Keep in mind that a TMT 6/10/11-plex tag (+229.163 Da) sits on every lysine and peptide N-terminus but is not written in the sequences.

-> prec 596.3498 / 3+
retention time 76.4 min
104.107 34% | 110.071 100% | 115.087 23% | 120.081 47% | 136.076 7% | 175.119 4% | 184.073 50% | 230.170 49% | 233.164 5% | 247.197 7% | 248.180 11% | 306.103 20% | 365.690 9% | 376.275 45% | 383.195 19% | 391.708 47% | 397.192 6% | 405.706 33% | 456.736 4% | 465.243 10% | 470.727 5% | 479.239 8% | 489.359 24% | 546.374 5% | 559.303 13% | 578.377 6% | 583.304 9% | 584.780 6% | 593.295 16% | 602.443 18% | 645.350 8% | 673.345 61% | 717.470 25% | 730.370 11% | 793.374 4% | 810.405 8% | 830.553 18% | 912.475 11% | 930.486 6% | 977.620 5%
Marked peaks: 376.275 y1, 489.359 y2, 602.443 y3, 717.470 y4, 830.553 y5, 977.620 y6, 559.303 b3, 673.345 b4, 810.405 b5, 405.706 b5^2, 479.239 b6^2, 593.295 b8^2, 793.374 b5-17, 397.192 b5-17^2, 470.727 b6-17^2, 584.780 b8-17^2, 645.350 a4, 110.071 imm. H, 120.081 imm. F, 230.170 cleaved tag
Rank 1: NTNNHFIDIIK [0.99]
Elemental formula: C75[13C]8H133N19[15N]2O22 | Theoretical neutral mass: 1786.0143 Da | Precursor error: +7.4 ppm | Matched intensity: 62% | Cleavages seen: 8 of 10 | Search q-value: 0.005 | Order not shown by the fragments: N1-N3

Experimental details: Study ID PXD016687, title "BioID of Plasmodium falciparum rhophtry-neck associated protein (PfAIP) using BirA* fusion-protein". The biological material was derived from Plasmodium falciparum. The study characterises the rhoptry protein ARO and its interacting protein AIP in Plasmodium falciparum and their role in red blood cell invasion. Proximity biotinylation (DiQ-BioID) was used: parasites expressing PfAIP-2xFKBP-GFP and a mCherry-FRB-BirA* ligase were split into rapalog-treated and untreated cultures, biotinylated proteins were enriched and compared by TMT labelling. Recorded for this sample: material: schizont-infected erythrocytes; genotype: PfAIP-2xFKBP-GFP with mCherry-FRB-BirA* ligase; extract: streptavidin enrichment of biotinylated proteins; method: TMT labelling, nanoLC-MS/MS Q Exactive Plus, positive DDA; mixed samples: rapalog-treated and untreated. The digest was prepared with trypsin.